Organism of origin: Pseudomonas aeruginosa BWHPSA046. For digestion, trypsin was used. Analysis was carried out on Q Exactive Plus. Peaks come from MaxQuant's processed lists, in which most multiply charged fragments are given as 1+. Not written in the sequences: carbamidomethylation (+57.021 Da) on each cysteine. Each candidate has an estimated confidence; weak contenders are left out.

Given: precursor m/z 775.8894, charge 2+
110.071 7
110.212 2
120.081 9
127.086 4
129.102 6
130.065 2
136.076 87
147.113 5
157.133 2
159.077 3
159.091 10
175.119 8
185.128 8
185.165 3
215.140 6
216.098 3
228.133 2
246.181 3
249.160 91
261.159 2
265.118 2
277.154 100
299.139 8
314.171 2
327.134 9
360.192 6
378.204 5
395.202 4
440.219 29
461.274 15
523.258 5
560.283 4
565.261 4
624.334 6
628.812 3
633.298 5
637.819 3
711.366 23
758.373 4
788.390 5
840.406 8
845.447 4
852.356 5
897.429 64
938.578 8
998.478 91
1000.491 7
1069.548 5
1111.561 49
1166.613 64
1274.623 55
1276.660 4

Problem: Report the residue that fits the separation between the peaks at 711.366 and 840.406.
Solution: The interval measures 129.040 and matches glutamate (E), residue mass 129.043.

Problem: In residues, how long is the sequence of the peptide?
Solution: Residue count: 13.

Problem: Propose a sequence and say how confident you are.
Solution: {"IYYLTGESYSQVK": 0.99}

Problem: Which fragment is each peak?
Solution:
ion	m/z
y1-H2O	129.102
Y immonium	136.076
y1	147.113
internal-TG	159.077
internal-LT	215.140
internal-SQ	216.098
internal-QV	228.133
y2	246.181
a2	249.160
b2	277.154
internal-YY-CO	299.139
internal-YY	327.134
internal-YLT-H2O	360.192
internal-YLT	378.204
b3	440.219
y4	461.274
y5	624.334
y11-H2O^2+	628.812
y11^2+	637.819
b6	711.366
b7	840.406
y8	897.429
y9	998.478
y10	1111.561
y11	1274.623

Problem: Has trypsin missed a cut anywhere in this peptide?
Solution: Missed sites: 0.

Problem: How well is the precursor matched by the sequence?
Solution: The calculated m/z comes out at 775.8905, for an error of -1.4 ppm.